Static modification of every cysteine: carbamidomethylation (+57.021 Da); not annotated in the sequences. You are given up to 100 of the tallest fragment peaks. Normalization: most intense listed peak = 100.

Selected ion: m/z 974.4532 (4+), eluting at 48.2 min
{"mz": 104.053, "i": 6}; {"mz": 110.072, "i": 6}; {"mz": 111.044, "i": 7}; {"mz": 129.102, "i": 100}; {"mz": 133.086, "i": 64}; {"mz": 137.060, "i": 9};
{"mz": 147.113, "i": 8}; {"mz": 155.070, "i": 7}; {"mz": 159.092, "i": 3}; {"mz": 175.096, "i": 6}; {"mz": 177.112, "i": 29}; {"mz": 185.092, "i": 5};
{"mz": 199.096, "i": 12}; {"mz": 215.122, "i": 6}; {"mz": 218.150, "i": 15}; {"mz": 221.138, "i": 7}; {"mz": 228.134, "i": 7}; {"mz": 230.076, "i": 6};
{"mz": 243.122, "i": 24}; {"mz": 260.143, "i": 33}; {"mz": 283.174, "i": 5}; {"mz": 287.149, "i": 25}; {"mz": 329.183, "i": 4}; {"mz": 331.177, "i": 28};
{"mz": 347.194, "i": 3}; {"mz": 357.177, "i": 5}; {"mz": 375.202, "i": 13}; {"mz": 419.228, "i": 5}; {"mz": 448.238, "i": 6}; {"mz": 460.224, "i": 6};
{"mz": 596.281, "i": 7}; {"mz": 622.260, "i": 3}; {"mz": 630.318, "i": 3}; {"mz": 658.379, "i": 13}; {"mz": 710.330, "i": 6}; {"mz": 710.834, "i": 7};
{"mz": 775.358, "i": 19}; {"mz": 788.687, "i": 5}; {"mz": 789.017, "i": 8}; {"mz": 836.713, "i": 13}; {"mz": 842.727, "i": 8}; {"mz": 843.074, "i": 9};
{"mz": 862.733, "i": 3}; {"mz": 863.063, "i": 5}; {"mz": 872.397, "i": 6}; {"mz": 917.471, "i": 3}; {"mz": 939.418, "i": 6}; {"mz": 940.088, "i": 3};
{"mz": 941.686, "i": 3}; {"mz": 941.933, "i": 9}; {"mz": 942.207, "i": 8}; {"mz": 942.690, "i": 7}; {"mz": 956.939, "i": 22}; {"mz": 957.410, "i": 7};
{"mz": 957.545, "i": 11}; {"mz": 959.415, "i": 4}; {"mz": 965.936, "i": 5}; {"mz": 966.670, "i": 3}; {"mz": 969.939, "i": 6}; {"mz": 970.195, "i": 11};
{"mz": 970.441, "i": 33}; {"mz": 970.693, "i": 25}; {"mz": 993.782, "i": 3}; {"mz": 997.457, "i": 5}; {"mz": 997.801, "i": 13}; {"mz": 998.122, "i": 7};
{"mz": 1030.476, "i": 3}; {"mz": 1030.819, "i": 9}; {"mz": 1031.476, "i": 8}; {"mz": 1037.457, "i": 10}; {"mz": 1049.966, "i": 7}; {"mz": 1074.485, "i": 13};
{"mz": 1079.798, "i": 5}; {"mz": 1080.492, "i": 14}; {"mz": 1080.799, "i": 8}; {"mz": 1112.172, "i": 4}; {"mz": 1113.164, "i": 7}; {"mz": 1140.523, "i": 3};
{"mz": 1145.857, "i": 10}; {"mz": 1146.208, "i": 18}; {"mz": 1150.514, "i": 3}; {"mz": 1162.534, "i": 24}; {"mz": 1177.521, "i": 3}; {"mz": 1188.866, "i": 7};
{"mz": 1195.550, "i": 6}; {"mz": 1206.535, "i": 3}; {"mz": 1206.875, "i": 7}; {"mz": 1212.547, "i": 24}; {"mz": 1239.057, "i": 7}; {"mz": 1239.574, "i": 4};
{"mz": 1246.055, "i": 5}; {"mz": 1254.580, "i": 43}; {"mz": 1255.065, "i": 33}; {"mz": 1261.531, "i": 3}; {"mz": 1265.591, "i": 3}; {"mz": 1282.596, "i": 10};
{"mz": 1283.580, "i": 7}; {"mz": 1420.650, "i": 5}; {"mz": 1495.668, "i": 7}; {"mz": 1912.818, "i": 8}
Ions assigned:
| m/z | ion |
|---|---|
| 147.113 | y1 +K |
| 218.150 | y2 +A |
| 347.194 | y3 +E |
| 448.238 | y4 +T |
| 658.379 | y6 +PL |
| 917.471 | y8 +MQ |
| 1195.550 | y10 +DY |
| 1282.596 | y11 +S |
| 710.330 | y12^2+ +H |
| 842.727 | y21^3+ |
| 1495.668 | y24^2+ +WYD |
| 997.457 | y24^3+ |
| 1030.476 | y25^3+ +V |
| 1145.857 | y28^3+ +TNM |
| 1188.866 | y29^3+ +E |
| 1212.547 | y30^3+ +A |
| 941.686 | y31^4+ +K |
| 260.143 | b2 +MK |
| 331.177 | b3 +A |
| 460.224 | b4 +E |
| 1254.580 | b10 |
| 970.441 | b15^2+ |
| 1079.798 | b26^3+ |
| 1112.172 | b27^3+ +P |
| 129.102 | y1-18 |
| 329.183 | y3-18 |
| 1265.591 | y11-17 |
| 1074.485 | b9-17 |
| 969.939 | p-18^4+ |
| 970.195 | p-17^4+ |
| 104.053 | immonium M |
| 110.072 | immonium H |
| 159.092 | immonium W |
| 710.834 | y12^2+ M+1 |
| 941.933 | y31^4+ M+1 |
| 1030.819 | y25^3+ M+1 |
Hits:
* MKAETNMVWYDWMRPSHAQLHSDYMQPLTEAK (prob. 99%)
Mods: none | Chemical formula: C172H256N46O50S4 | Precursor error: +1.3 ppm | Intensity explained: 42% | Backbone bonds with an ion: 19 of 31 | Taxon: Homo sapiens | Precursor neutral mass: 3893.784 Da | Order taken from the database: T5-M7, W9-Y10, W12-P15, S16-L20, D23-Y24, M25-Q26

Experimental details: The sample was prepared from Homo sapiens. Recorded for this sample: strain: HEK293T; medium: DMEM with 10% fetal calf serum and 2 mM glutamine; method: Q Exactive, HCD, label-free. The protein sample was treated with trypsin for digestion. Fragmentation was carried out by HCD.